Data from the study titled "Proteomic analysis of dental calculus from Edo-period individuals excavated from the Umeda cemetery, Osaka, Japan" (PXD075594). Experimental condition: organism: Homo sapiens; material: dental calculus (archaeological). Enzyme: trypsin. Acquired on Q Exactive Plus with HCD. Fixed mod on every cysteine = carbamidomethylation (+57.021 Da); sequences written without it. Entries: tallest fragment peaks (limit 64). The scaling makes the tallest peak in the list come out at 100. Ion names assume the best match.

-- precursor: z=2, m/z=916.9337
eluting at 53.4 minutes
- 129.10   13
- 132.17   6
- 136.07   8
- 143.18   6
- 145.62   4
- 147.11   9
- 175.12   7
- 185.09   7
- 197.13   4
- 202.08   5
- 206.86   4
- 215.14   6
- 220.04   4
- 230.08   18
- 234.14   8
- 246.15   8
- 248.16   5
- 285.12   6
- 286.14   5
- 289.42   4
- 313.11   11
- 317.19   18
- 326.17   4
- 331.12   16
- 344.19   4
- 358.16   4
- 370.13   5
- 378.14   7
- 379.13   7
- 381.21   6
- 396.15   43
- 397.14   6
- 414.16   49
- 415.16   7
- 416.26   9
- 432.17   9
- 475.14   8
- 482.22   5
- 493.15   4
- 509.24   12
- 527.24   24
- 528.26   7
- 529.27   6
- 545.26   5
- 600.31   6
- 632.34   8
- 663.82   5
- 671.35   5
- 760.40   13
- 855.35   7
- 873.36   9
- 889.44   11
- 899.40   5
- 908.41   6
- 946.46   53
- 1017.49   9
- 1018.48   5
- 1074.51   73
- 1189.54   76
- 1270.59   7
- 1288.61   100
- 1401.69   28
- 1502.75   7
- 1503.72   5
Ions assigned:
mz,ion
175.12,y1
246.15,y2
317.19,y3
416.26,y4
632.34,y6
760.40,y7
889.44,y8
946.46,y9
1017.49,y10
1074.51,y11
1189.54,y12
1288.61,y13
1401.69,y14
1502.75,y15
230.08,b2
331.12,b3
432.17,b4
545.26,b5
1270.59,y13-18
313.11,b3-18
414.16,b4-18
527.24,b5-18
202.08,a2
908.41,precursor-17^2
197.13,internal TI-18
215.14,internal TI
Best candidate: DNTTIVDGAGEQSEVAAR (0.99)
Mods: none
Precursor error: -1.1 ppm
Matched intensity: 68%
Cleavages seen: 15 of 17
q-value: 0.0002